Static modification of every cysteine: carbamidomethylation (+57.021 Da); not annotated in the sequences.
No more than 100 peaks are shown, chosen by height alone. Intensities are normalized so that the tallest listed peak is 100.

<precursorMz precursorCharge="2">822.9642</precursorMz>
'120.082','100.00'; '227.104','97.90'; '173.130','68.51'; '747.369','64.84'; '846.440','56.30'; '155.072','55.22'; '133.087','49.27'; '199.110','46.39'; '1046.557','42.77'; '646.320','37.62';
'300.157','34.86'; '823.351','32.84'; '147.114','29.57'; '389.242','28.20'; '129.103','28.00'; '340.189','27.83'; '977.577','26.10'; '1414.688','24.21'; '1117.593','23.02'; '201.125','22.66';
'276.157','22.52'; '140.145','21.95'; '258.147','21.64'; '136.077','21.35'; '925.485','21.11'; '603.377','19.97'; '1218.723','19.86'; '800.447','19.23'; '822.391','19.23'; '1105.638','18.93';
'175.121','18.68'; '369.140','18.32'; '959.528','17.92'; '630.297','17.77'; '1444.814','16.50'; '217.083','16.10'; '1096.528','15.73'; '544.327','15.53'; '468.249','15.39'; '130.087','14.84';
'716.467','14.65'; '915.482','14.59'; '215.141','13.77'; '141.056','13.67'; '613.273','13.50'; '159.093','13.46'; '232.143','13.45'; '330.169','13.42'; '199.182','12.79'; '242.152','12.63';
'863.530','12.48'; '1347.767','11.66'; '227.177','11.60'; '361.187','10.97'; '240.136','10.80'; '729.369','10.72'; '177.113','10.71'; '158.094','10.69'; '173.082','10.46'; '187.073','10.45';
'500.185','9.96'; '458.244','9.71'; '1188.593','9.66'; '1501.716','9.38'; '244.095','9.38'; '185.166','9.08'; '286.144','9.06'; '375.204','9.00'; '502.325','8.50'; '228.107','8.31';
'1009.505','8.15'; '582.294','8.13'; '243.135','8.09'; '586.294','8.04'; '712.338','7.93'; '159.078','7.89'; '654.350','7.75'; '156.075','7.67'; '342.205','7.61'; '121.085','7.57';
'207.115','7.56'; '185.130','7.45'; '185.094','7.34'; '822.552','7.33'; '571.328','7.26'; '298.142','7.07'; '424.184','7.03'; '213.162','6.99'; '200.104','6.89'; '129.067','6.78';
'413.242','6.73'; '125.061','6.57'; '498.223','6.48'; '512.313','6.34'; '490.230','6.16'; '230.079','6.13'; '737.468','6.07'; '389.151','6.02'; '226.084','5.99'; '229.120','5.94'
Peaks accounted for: immonium F at 120.082 | immonium F+i at 121.085 | y1-H2O at 129.103 | y1-NH3 at 130.087 | y1 at 147.114 | a2 at 173.130 | b2 at 201.125 | y2-H2O at 258.147 | y2 at 276.157 | int. IPE at 340.189 | int. NFL at 375.204 | y3 at 389.242 | int. PELQ at 468.249 | y4 at 502.325 | int. PELQN at 582.294 | y5 at 603.377 | y6 at 716.467 | y7 at 863.530 | y8 at 977.577 | y9 at 1105.638 | y10 at 1218.723 | y11 at 1347.767 | y12 at 1444.814
Best match: SIPELQNFLTILEK - very high
Mods: none
Chemical formula: C76H125N17O23
Theoretical neutral mass: 1643.9134 Da
Precursor mass error: +0.3 ppm
Intensity explained: 30%
Bond coverage: 12 of 13
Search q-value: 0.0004
Protein: Ras association domain-containing protein 5 (RASSF5, Q8WWW0)
Termini: one end was not made by the enzyme

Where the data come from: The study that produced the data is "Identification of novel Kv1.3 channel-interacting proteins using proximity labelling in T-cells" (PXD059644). Taxon: Homo sapiens. Proximity-labelling proteomics to find proteins interacting with the Kv1.3 potassium channel in Jurkat T cells. TurboID was fused to the N or C terminus of Kv1.3, or to a C-terminal fusion lacking the PDZ-binding motif, and stably expressed. Biotinylated proteins (streptavidin pull-down) and whole-cell proteomes were compared with untransduced control cells (n=3 per group). Sample details: strain: Jurkat clone E6-1; material: cells; medium: RPMI-1640 with 10% FBS. Peptides were produced with trypsin as the protease. Spectrometer: Q Exactive. Fragment m/z values are singly charged equivalents where a charge could be assigned, and as recorded otherwise.